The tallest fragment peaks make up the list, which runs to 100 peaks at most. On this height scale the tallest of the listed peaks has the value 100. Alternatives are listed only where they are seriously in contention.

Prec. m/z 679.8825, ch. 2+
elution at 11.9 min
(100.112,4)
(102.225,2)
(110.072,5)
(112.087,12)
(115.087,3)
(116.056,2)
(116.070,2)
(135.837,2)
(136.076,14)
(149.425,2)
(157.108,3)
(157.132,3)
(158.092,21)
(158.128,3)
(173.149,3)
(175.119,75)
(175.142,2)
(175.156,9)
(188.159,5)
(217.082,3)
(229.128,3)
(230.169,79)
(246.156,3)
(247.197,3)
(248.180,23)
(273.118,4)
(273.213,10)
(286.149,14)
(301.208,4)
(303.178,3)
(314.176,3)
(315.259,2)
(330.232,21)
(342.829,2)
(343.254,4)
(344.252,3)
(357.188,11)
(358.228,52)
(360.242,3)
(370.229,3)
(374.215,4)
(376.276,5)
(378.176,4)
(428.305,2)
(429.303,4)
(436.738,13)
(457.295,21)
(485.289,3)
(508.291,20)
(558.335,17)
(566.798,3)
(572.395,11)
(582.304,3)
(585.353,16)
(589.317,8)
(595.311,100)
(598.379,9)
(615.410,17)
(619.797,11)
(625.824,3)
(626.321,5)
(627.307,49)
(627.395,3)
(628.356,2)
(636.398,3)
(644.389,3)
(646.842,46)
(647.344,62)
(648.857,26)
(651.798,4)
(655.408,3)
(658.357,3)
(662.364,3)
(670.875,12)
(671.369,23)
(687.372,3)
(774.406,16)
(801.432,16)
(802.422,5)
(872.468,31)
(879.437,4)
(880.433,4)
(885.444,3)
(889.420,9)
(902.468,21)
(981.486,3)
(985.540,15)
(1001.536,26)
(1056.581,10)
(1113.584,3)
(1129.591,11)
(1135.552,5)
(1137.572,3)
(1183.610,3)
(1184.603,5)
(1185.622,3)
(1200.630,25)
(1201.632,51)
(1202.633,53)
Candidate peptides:
  (+229.16)-QVQSEALAGAR - 99%
Modifications: a TMT 6/10/11-plex tag on the N-terminus; Molecular formula: C54[13C]4H100N17[15N]O19; Cleavages seen: 10 of 10; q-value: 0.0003
Peak identities:
230.169,intact tag
175.119,y1
358.228,b1
872.468,b6
1001.536,y10
671.369,parent-NH3 2+
158.092,y1-NH3
457.295,b2
902.468,y9
330.232,a1
558.335,y6
774.406,y8
801.432,b5
585.353,b3
985.540,b7
286.149,y3-NH3
670.875,parent-H2O 2+
112.087,imm(R-NH3)
357.188,y4-NH3
1056.581,b8
374.215,y4
429.303,a2
157.108,y1-H2O
885.444,y9-NH3
303.178,y3
687.372,y7
246.156,y2
229.128,y2-NH3

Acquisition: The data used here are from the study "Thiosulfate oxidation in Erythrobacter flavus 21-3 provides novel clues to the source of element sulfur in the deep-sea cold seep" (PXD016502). Sample organism: Qipengyuania flava. Sample details: strain: 21-3; genome: CP032228; material: cells; genotype: wild type; medium: 2216E marine broth in artificial seawater. Digestion: trypsin. Instrument: Q Exactive Plus; fragmentation: HCD.